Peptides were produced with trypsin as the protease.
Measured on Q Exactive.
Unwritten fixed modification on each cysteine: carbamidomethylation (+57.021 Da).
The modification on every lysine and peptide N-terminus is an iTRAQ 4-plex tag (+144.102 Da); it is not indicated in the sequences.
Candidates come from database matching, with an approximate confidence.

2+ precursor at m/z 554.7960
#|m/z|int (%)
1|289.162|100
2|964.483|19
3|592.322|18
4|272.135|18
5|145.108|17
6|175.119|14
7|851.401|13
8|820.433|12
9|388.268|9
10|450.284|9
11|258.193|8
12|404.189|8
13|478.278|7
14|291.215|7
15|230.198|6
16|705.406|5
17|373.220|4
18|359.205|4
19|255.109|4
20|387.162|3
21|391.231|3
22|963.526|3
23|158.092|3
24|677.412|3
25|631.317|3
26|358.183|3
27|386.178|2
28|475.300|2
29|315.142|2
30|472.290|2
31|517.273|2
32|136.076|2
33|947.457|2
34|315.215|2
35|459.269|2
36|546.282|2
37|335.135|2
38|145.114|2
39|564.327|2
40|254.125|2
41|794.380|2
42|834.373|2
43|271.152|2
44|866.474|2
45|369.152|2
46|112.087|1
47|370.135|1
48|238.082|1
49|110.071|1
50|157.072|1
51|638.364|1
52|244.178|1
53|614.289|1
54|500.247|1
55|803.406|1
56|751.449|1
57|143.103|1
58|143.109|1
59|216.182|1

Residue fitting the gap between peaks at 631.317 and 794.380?
A gap of 163.063 fits tyrosine (Y), residue mass 163.063.

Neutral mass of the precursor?
1107.577 Da [(m/z − 1.00728) × 2].

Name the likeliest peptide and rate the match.
LGYNLN(+0.98)NR
Estimated confidence: almost certain

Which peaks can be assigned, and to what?
imm(R-NH3) 112.087
imm(Y) 136.076
cleaved tag 145.108
y1-NH3+ 158.092
y1+ 175.119
a1+ 230.198
b1+ 258.193
y2-H2O+ 271.152
y2-NH3+ 272.135
y2+ 289.162
b2+ 315.215
int GYN 335.135
y3-H2O+ 386.178
y3-NH3+ 387.162
y3+ 404.189
a3+ 450.284
b3+ 478.278
y4-NH3+ 500.247
y4+ 517.273
prec-NH3++ 546.282
a4+ 564.327
b4+ 592.322
y5-NH3+ 614.289
y5+ 631.317
a5+ 677.412
b5+ 705.406
y6+ 794.380
b6-NH3+ 803.406
b6+ 820.433
y7-NH3+ 834.373
y7+ 851.401

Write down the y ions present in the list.
y1, y2, y3, y4, y5, y6 and y7.

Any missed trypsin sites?
It has none.

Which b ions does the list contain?
b1, b2, b3, b4, b5 and b6.

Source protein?
L-amino-acid oxidase (Il4i1, O09046), residues 165 to 172.